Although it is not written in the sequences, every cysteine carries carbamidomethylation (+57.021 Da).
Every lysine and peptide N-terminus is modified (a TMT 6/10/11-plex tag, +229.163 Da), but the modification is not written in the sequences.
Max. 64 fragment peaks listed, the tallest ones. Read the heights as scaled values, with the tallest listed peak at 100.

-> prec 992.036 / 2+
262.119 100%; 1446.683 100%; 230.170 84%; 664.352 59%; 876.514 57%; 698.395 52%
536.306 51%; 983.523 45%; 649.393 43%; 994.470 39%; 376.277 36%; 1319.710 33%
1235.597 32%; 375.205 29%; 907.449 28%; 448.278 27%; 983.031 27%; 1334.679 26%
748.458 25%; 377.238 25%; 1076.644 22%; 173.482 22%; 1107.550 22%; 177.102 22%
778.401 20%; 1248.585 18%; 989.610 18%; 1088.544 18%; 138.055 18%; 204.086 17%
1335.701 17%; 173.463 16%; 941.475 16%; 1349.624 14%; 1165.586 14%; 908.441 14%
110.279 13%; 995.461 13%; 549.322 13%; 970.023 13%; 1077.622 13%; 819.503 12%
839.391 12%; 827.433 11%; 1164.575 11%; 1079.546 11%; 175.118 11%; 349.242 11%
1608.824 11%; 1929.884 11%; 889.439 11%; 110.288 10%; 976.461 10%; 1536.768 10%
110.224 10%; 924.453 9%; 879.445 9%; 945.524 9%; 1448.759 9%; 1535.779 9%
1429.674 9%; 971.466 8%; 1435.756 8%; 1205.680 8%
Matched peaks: 376.277 [y1 +K]; 536.306 [y2 +C]; 649.393 [y3 +I]; 748.458 [y4 +V]; 819.503 [y5 +A]; 876.514 [y6 +G]; 989.610 [y7 +I]; 1076.644 [y8 +S]; 1205.680 [y9 +E]; 1319.710 [y10 +N]; 1535.779 [y12 +TD]; 377.238 [b1 +F]; 448.278 [b2 +A]; 549.322 [b3 +T]; 664.352 [b4 +D]; 778.401 [b5 +N]; 907.449 [b6 +E]; 994.470 [b7 +S]; 1107.550 [b8 +I]; 1164.575 [b9 +G]; 1235.597 [b10 +A]; 1334.679 [b11 +V]; 889.439 [b6-H2O]; 976.461 [b7-H2O]; 349.242 [a1]; 879.445 [a6]; 983.031 [p-H2O^2]; 983.523 [p-NH3^2]; 230.170 [cleaved tag]; 1165.586 [b9 isotope]
Suggested sequence: FATDNESIGAVICK (prob. 99%)
Modifications: only the fixed ones; Elemental formula: C81[13C]8H145N19[15N]2O27S; Monoisotopic mass: 1982.0549 Da; Backbone bonds with an ion: 13 of 13; Protein: UspA domain-containing protein (CHLRE_12g542350v5, A8IXZ2); Location: 101-114; Species: Chlamydomonas reinhardtii; Precursor neutral mass: 1982.057 Da; Order not shown by the fragments: none

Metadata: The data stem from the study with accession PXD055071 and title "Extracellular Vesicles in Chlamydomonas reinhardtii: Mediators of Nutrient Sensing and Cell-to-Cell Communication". Sample organism: Chlamydomonas reinhardtii. Sample conditions: material: extracellular vesicles from culture medium. Protease for the digest: trypsin. The instrument was Orbitrap Fusion, and the fragmentation method was HCD.